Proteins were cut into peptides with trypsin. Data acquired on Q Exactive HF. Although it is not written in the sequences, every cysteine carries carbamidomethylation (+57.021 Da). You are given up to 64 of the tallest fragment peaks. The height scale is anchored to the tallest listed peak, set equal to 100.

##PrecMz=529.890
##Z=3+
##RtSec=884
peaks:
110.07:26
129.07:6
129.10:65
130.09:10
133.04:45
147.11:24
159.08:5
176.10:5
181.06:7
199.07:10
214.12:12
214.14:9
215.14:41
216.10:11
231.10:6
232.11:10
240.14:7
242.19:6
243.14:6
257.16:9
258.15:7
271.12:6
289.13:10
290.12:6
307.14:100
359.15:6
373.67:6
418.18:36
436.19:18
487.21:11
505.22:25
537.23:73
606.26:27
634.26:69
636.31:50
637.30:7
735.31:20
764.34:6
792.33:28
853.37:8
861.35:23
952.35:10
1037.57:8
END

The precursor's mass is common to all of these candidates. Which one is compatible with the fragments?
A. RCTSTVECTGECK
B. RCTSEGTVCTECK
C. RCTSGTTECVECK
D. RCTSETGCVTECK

Pick D, RCTSETGCVTECK. Looking at matched b and y ions, we get 5 for A, 7 for B, 5 for C and 11 for D.

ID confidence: very high
Assignments:
m/z 129.10: y1-H2O
m/z 130.09: y1-NH3
m/z 133.04: imm(C(cam))
m/z 147.11: y1
m/z 159.08: int(TG)
m/z 231.10: int(ET)
m/z 289.13: y2-H2O
m/z 290.12: y2-NH3
m/z 307.14: y2
m/z 359.15: b6-H2O^2+
m/z 418.18: y3-H2O
m/z 436.19: y3
m/z 487.21: b4-H2O
m/z 505.22: b4
m/z 537.23: y4
m/z 606.26: a5
m/z 634.26: b5
m/z 636.31: y5
m/z 735.31: b6
m/z 764.34: a7
m/z 792.33: b7
m/z 853.37: y7
m/z 952.35: b8